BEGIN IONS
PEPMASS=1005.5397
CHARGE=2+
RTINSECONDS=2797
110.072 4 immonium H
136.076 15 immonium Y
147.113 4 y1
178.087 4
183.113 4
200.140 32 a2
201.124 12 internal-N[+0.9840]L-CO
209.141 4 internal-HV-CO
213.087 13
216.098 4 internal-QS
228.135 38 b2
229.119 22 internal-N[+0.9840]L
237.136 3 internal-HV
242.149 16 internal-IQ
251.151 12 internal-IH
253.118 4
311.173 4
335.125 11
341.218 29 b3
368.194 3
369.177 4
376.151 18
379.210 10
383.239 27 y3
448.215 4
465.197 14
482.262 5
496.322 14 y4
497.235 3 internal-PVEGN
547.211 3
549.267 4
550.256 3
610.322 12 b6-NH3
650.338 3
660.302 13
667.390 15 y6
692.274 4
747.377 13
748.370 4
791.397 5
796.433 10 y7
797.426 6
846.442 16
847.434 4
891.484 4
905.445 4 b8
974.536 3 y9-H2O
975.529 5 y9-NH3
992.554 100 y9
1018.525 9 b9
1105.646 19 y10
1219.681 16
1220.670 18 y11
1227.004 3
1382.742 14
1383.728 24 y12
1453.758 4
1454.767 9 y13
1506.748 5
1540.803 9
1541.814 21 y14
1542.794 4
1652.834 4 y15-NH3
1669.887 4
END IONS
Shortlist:
1. NLIQSAYN[+0.9840]LPVEGNIHVK, probability 95%
2. NLIQ[+0.9840]SAYNLPVEGNIHVK, probability 5%
These differ only in where the modification sits.
Modified residues: deamidation on N8
Chemical formula: C90H144N24O28
Calculated monoisotopic mass: 2009.0582 Da
Precursor error: +3.3 ppm
Backbone bonds with an ion: 13 of 17
Taxon: Homo sapiens
Order not fixed by the main ion series: N1-L2, P10-V11, G13-N14, H16-V17

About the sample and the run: Biological source: Homo sapiens. For digestion, trypsin was used. Fragmentation was carried out by HCD.